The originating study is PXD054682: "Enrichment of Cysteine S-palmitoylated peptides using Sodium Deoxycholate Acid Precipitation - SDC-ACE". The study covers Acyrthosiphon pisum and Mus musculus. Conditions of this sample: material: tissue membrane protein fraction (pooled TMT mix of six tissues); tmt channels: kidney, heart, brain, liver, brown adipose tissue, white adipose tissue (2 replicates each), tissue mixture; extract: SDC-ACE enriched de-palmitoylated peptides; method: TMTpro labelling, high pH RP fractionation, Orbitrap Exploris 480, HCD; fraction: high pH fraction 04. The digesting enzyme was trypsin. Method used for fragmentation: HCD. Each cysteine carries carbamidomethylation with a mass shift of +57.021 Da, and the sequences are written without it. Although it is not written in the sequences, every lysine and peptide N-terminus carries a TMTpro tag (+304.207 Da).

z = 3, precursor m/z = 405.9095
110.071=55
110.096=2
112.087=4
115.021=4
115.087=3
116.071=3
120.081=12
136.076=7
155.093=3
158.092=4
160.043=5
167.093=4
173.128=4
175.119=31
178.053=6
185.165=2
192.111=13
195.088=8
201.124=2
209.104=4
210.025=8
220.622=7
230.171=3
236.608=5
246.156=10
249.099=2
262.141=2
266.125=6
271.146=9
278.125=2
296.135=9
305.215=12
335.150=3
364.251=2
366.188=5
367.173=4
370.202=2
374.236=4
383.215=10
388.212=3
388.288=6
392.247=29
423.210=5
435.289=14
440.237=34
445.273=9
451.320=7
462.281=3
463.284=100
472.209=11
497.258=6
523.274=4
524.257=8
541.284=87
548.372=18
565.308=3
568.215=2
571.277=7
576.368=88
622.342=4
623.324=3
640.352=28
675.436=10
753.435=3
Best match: SALVTGHAR
Estimated confidence: high
PTMs: only the fixed ones | Molecular formula: C46[13C]7H91N15[15N]2O15 | Calculated mass: 1214.7056 Da | Share of listed intensity explained: 84% | Bonds covered: 8 of 8 | Observed mass: 1214.707 Da | Order not shown by the fragments: none
Annotated peaks:
463.284 b2
576.368 b3
541.284 y5
110.071 imm(H)
440.237 y4
175.119 y1
392.247 b1
640.352 y6
548.372 a3
435.289 a2
192.111 y3++
305.215 tag ion
383.215 y3
246.156 y2
675.436 b4
271.146 y5++
445.273 b2-H2O
296.135 internal TGH
524.257 y5-NH3
195.088 internal GH
220.622 y4++
266.125 internal GHA
366.188 y3-NH3
423.210 y4-NH3
367.173 internal TGHA
173.128 internal VT-CO
158.092 y1-NH3
112.087 imm(R-NH3)
523.274 y5-H2O
167.093 internal GH-CO
209.104 internal HA
622.342 y6-H2O
753.435 y7
623.324 y6-NH3
262.141 y5-H2O++
201.124 internal VT
278.125 internal TGH-H2O
364.251 a1